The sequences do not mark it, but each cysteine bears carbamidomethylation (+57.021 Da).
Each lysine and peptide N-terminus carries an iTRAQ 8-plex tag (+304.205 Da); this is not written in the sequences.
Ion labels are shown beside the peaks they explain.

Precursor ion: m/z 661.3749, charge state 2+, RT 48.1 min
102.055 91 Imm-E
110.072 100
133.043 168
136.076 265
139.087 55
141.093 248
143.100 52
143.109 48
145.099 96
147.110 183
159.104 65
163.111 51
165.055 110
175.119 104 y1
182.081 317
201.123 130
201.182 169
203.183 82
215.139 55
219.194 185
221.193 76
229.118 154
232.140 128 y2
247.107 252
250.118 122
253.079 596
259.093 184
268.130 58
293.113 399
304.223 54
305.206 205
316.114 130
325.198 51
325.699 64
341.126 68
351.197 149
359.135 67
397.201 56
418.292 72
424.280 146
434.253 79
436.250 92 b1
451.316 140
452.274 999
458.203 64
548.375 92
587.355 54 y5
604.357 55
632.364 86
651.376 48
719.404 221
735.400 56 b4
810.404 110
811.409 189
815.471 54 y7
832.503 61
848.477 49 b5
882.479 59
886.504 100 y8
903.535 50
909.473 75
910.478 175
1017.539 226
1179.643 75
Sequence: MAVELLEGR, 90%
Molecular formula: C50[13C]7H100N15[15N]O17S
Calculated mass: 1320.7378 Da
Bond coverage: 6 of 8
Protein: Calcium-activated chloride channel regulator-1-like protein (A0A7U3TPT3)
Taxon: Penaeus vannamei
Precursor neutral mass: 1320.735 Da
Residues the ladder does not order: V3-E4, L6-E7

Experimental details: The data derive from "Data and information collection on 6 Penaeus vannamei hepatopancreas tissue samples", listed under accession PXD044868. The specimen is from Penaeus vannamei. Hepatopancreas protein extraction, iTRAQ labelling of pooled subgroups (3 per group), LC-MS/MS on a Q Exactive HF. Sample details: material: hepatopancreas; treatment: white spot syndrome virus infection; time: 12 h post infection. Protein cleavage by trypsin. MS/MS acquired on Q Exactive HF.